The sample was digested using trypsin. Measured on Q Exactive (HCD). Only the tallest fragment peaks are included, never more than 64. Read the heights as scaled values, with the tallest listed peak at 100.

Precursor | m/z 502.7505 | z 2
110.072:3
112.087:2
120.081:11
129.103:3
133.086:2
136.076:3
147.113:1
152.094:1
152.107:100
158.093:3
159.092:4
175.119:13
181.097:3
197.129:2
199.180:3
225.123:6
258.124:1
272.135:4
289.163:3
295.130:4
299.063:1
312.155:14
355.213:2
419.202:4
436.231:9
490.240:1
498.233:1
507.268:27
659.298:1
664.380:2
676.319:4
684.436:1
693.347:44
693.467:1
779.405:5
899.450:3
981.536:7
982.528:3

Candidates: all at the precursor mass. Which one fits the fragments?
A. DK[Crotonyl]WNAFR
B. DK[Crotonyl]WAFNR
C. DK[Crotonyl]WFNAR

The answer is B. Per candidate, the matched b and y ions number 5 for A, 7 for B and 5 for C.

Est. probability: 99%
Fragment assignments: 112.087 = immonium R-NH3, 120.081 = immonium F, 158.093 = y1-NH3, 159.092 = immonium W, 175.119 = y1, 258.124 = int(WA), 272.135 = y2-NH3, 289.163 = y2, 295.130 = b2-NH3, 312.155 = b2, 419.202 = y3-NH3, 436.231 = y3, 490.240 = y4-NH3, 498.233 = b3, 507.268 = y4, 676.319 = y5-NH3, 693.347 = y5